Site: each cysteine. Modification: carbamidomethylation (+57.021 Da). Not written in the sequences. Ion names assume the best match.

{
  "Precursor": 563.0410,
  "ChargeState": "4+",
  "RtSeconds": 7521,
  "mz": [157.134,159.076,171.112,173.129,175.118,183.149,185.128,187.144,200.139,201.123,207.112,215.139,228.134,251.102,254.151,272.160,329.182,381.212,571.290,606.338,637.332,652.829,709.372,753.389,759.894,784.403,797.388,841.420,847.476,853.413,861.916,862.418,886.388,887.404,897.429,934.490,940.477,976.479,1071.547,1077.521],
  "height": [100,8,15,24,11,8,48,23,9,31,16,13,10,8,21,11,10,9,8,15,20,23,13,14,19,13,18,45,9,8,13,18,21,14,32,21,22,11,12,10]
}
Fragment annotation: 381.212 y3+ +SFK; 934.490 y8+; 1071.547 y9+ +H; 797.388 y13++; 861.916 y14++ +E; 897.429 y15++ +A; 185.128 b2+ +AI; 853.413 y14-NH3++; 157.134 a2+; 254.151 IAS-H2O internal; 272.160 IAS internal; 862.418 y14++ iso1
Matches: {"AIASLAEAQWHHPDLEVSFK": 0.90}
Theoretical neutral mass: 2248.1277 Da
Precursor error: +3.2 ppm
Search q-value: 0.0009
Protein match: Putative pterin-4-alpha-carbinolamine dehydratase (aq_049, O66462)
Taxon: Aquifex aeolicus
Measured neutral mass: 2248.135 Da
Termini: one end was not made by the enzyme

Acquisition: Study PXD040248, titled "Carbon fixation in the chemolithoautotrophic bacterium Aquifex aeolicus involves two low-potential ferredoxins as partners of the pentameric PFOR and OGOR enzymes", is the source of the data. Sampled organism(s): Aquifex aeolicus. Proteins were digested with trypsin. Acquisition details: instrument Q Exactive, fragmentation HCD.